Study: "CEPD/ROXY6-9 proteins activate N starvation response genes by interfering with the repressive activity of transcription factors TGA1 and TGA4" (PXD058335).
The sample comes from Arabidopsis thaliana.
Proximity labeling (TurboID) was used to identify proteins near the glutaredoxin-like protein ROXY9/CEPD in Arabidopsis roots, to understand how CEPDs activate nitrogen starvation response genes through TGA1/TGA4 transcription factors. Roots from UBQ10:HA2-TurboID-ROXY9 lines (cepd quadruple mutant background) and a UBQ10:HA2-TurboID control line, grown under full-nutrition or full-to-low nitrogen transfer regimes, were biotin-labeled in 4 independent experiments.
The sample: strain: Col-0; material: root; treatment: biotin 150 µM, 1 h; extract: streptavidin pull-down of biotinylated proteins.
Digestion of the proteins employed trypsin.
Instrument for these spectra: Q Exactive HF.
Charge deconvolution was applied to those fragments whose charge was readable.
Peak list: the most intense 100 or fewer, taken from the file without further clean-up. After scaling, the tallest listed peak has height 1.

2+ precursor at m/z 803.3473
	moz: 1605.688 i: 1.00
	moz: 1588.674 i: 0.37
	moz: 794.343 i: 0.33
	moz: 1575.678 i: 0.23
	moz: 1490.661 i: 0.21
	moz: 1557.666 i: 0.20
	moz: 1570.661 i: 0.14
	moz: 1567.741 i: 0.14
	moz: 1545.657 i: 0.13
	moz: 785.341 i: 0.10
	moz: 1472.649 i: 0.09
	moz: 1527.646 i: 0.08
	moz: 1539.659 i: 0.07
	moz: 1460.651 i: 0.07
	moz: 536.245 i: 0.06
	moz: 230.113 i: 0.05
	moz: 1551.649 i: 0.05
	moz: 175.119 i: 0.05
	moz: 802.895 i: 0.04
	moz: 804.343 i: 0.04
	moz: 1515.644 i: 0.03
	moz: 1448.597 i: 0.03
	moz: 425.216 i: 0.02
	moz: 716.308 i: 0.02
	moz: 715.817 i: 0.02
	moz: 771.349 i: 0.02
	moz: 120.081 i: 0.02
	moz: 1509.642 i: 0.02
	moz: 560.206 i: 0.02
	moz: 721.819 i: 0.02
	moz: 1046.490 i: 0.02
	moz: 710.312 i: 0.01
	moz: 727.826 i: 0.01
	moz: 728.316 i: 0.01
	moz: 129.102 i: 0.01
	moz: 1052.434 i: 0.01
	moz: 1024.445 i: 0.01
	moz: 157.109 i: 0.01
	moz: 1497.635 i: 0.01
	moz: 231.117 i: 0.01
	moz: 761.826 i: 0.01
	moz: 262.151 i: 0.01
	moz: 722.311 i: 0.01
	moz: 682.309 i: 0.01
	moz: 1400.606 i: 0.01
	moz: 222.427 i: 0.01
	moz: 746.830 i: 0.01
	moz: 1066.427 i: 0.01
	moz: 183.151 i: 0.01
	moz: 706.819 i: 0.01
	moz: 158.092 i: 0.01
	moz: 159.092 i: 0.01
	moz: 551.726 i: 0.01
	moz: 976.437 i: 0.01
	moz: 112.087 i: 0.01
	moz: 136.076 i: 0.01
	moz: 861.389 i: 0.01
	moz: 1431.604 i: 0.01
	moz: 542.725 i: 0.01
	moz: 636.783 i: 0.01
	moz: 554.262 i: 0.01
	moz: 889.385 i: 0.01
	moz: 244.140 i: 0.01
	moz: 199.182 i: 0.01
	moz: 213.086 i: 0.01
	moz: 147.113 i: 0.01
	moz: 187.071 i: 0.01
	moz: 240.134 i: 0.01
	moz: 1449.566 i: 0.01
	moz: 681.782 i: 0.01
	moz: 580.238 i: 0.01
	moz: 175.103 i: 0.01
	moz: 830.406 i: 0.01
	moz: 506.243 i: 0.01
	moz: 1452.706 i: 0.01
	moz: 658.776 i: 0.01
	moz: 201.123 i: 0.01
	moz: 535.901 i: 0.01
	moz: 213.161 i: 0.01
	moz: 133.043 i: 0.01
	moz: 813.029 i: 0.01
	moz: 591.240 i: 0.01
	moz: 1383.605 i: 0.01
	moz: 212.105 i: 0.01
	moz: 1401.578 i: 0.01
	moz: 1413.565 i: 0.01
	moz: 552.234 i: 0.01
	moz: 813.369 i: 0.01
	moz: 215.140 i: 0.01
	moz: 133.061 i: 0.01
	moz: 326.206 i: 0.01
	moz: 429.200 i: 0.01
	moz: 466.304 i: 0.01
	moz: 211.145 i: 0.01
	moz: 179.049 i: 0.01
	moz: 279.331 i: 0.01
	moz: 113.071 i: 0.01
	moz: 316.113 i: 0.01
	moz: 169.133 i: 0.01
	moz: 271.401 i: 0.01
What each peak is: no ion series assigned
Candidate sequences: unknown
Precursor neutral mass: 1604.680 Da